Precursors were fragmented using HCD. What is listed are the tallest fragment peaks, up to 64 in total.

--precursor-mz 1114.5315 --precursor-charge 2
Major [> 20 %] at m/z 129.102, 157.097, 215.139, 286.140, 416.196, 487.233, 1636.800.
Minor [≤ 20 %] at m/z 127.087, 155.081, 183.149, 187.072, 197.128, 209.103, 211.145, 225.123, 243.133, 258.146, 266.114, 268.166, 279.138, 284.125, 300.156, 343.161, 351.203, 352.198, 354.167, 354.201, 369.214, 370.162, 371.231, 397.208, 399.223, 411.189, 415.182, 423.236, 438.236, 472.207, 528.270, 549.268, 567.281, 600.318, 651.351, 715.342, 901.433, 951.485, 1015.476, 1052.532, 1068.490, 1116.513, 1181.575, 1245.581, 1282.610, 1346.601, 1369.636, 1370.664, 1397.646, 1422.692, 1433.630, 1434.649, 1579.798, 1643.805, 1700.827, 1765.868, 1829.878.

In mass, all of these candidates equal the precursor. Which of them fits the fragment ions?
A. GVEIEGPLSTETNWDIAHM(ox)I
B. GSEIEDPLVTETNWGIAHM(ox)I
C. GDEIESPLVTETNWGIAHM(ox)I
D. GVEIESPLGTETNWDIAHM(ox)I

A fits best.

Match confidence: high, 99%
Matched peaks: 279.138 is y2, 416.196 is y3, 487.233 is y4, 600.318 is y5, 715.342 is y6, 901.433 is y7, 1015.476 is y8, 1116.513 is y9, 1245.581 is y10, 1346.601 is y11, 1433.630 is y12, 1643.805 is y14, 1700.827 is y15, 157.097 is b2, 286.140 is b3, 399.223 is b4, 528.270 is b5, 215.139 is y2-CH4SO, 352.198 is y3-CH4SO, 423.236 is y4-CH4SO, 651.351 is y6-CH4SO, 1282.610 is y11-CH4SO, 1369.636 is y12-CH4SO, 1636.800 is y15-CH4SO, 567.281 is b6-H2O, 129.102 is a2, 258.146 is a3, 371.231 is a4, 127.087 is internal GP-CO, 155.081 is internal GP, 183.149 is internal PL-CO, 187.072 is internal EG, 209.103 is internal AH, 211.145 is internal PL, 225.123 is internal EI-H2O, 243.133 is internal EI, 266.114 is internal EGP-H2O, 268.166 is internal GPL, 284.125 is internal EGP, 300.156 is internal IEG, 397.208 is internal IEGP